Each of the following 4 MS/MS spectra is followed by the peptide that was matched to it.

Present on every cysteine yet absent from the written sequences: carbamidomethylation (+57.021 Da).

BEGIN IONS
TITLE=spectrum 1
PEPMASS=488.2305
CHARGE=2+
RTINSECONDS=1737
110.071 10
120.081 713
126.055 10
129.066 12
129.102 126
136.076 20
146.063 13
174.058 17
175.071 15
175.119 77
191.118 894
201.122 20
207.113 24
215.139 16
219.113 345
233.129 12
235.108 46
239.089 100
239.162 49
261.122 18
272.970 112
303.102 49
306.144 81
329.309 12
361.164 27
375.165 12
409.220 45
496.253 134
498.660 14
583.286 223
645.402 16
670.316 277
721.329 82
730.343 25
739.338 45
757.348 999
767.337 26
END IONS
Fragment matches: 175.119 (y1 +R) | 409.220 (y3 +SF) | 496.253 (y4 +S) | 583.286 (y5 +S) | 670.316 (y6 +S) | 757.348 (y7 +S) | 219.113 (b2 +AF) | 306.144 (b3 +S) | 739.338 (y7-18) | 375.165 (b4-18) | 191.118 (a2) | 175.071 (int SS) | 207.113 (int FS-28) | 235.108 (int FS) | 120.081 (immonium F)
Proposed peptide: AFSSSSSFR (99%)

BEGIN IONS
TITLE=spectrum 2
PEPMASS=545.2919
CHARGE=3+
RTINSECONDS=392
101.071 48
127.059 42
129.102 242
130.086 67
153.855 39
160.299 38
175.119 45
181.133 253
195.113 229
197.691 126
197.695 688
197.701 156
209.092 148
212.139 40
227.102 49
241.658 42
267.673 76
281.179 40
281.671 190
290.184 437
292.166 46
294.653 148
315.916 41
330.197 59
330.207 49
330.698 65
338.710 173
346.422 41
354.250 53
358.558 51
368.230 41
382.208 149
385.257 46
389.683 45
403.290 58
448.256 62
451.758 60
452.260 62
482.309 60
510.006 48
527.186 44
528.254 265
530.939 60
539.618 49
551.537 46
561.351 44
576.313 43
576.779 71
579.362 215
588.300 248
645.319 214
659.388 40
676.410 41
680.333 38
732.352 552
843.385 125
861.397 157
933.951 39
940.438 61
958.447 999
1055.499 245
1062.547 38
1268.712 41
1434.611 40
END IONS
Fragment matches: 588.300 (y5) | 294.653 (y5^2+) | 645.319 (y6 +G) | 732.352 (y7 +S) | 861.397 (y8 +E) | 958.447 (y9 +P) | 1055.499 (y10 +P) | 528.254 (y10^2+) | 576.779 (y11^2+ +P) | 129.102 (b2^2+ +KK) | 385.257 (b3 +Q) | 482.309 (b4 +P) | 241.658 (b4^2+) | 579.362 (b5 +P) | 290.184 (b5^2+) | 676.410 (b6 +P) | 338.710 (b6^2+) | 451.758 (b8^2+ +PE) | 130.086 (y1-17) | 843.385 (y8-18) | 940.438 (y9-18) | 680.333 (y13-18^2+) | 368.230 (b3-17) | 561.351 (b5-18) | 281.179 (b5-18^2+) | 281.671 (b5-17^2+) | 659.388 (b6-17) | 330.197 (b6-17^2+) | 539.618 (precursor-17^3+) | 195.113 (int PP) | 209.092 (int PE-18) | 227.102 (int PE) | 292.166 (int PPP) | 101.071 (immonium Q) | 452.260 (b8^2+ M+1)
Proposed peptide: KKQPPPPESGPEQSK (99%)

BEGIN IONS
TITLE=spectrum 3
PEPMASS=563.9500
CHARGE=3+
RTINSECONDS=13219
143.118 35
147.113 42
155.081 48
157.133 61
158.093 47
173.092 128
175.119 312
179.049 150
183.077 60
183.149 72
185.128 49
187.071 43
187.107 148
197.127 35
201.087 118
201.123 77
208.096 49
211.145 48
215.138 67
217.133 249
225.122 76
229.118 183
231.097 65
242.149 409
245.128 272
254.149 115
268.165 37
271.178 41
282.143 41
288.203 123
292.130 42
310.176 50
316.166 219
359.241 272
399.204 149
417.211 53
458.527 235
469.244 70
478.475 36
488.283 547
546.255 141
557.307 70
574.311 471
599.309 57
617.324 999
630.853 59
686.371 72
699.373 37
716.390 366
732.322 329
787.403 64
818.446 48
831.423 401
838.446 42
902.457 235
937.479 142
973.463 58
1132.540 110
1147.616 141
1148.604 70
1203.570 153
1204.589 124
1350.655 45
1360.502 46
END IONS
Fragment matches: 175.119 (y1 +R) | 288.203 (y2 +L) | 359.241 (y3 +A) | 488.283 (y4 +E) | 617.324 (y5 +E) | 716.390 (y6 +V) | 831.423 (y7 +D) | 902.457 (y8 +A) | 1132.540 (y10 +TE) | 1203.570 (y11 +A) | 1350.655 (y12 +F) | 242.149 (b2 +LQ) | 557.307 (b5 +PFA) | 787.403 (b7 +TE) | 973.463 (b9 +AD) | 158.093 (y1-17) | 271.178 (y2-17) | 599.309 (y5-18) | 699.373 (y6-17) | 225.122 (b2-17) | 469.244 (b4-17) | 155.081 (int AT-18) | 157.133 (int AL-28) | 173.092 (int AT) | 183.077 (int EA-18) | 185.128 (int AL) | 187.071 (int AD) | 201.087 (int EA) | 201.123 (int VE-28) | 217.133 (int PF-28) | 229.118 (int VE) | 231.097 (int TE) | 245.128 (int PF) | 316.166 (int PFA) | 417.211 (int PFAT) | 546.255 (int PFATE)
Proposed peptide: LQPFATEADVEEALR isolated at M+1 (90%)

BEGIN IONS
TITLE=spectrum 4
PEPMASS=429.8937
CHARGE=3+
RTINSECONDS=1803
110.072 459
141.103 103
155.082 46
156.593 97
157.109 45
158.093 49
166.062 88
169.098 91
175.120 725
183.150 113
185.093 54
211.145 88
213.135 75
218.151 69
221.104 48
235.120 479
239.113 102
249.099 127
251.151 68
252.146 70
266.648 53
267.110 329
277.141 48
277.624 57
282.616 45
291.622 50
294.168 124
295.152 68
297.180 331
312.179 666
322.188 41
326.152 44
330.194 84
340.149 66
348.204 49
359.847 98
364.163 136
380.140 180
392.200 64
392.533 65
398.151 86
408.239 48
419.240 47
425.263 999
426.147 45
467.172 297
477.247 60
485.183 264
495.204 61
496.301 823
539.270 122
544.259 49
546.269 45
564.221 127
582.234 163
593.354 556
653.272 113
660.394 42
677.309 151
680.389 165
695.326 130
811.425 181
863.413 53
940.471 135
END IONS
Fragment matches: 175.120 (y1 +R) | 312.179 (y2 +H) | 156.593 (y2^2+) | 425.263 (y3 +L) | 213.135 (y3^2+) | 496.301 (y4 +A) | 593.354 (y5 +P) | 297.180 (y5^2+) | 680.389 (y6 +S) | 811.425 (y7 +M) | 940.471 (y8 +E) | 539.270 (y9^2+ +H) | 359.847 (y9^3+) | 392.200 (y10^3+ +P) | 211.145 (b2 +LP) | 348.204 (b3 +H) | 477.247 (b4 +E) | 695.326 (b6 +MS) | 863.413 (b8 +PA) | 157.109 (y1-18) | 158.093 (y1-17) | 294.168 (y2-18) | 295.152 (y2-17) | 408.239 (y3-17) | 330.194 (b3-18) | 677.309 (b6-18) | 183.150 (a2) | 141.103 (int PA-28) | 169.098 (int PA) | 185.093 (int SP) | 235.120 (int PH) | 239.113 (int HE-28) | 249.099 (int HE-18) | 251.151 (int LH) | 267.110 (int HE) | 322.188 (int ALH) | 364.163 (int PHE) | 380.140 (int HEM-18) | 398.151 (int HEM) | 419.240 (int PALH) | 485.183 (int HEMS) | 495.204 (int PHEM) | 582.234 (int PHEMS) | 110.072 (immonium H) | 392.533 (y10^3+ M+1)
Proposed peptide: LPHEMSPALHR (99%)

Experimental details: Sample from Homo sapiens. Digestion was done with trypsin. Frag. method: HCD.